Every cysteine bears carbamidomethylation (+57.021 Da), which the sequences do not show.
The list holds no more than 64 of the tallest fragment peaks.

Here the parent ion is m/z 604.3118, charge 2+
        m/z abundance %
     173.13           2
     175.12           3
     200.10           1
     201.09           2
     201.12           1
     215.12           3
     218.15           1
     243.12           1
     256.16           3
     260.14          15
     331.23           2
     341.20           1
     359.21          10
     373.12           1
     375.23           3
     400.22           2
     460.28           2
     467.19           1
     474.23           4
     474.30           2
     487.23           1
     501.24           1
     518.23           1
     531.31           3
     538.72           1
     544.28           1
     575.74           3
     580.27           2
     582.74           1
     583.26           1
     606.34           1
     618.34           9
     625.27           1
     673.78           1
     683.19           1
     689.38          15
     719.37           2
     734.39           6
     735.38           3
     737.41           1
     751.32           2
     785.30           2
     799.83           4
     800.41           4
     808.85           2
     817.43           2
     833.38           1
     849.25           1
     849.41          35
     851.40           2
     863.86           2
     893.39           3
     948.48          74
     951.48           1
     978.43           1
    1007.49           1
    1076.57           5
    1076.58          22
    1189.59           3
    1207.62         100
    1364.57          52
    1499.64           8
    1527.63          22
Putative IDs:
1. MKVDEMVTVR | 0.99
PTMs: none | Precursor mass error: -0.8 ppm | Share of listed intensity explained: 60% | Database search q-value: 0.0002 | Measured neutral mass: 1206.609 Da
Fragment matches: y1 (175.12) | y3 (375.23) | y4 (474.30) | y6 (734.39) | y7 (849.41) | y8 (948.48) | y9 (1076.58) | b2 (260.14) | b3 (359.21) | b4 (474.23) | b7 (833.38) | b2-NH3 (243.12) | b3-H2O (341.20) | p (1207.62)

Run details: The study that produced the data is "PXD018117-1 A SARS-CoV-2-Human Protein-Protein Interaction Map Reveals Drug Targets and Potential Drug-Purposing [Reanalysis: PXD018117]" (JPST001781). For digestion, trypsin was used. Spectra from Q Exactive Plus.